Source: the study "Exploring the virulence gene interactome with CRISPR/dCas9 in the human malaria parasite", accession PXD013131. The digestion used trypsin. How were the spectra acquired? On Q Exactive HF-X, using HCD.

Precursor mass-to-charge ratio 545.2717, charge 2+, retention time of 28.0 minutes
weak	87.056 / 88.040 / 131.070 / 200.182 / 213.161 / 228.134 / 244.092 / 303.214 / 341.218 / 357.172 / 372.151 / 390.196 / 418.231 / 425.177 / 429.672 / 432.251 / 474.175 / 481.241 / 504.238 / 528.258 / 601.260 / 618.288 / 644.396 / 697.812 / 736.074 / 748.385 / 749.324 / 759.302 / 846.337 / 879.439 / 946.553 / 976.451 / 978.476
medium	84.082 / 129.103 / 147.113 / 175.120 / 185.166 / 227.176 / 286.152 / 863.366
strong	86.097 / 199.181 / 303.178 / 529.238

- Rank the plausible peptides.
  ILNMNNNEK
P(correct): 0.99

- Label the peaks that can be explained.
  84.082  Imm-K-NH3
86.097  Imm-L/I
87.056  Imm-N
129.103  y1-H2O+
147.113  y1+
199.181  a2+
200.182  a2+ isotope
227.176  b2+
228.134  LN internal
244.092  NE internal
341.218  b3+
390.196  y3+
474.175  NMNN internal
504.238  y4+
601.260  y5-NH3+
618.288  y5+
749.324  y6+
846.337  y7-NH3+
863.366  y7+
976.451  y8+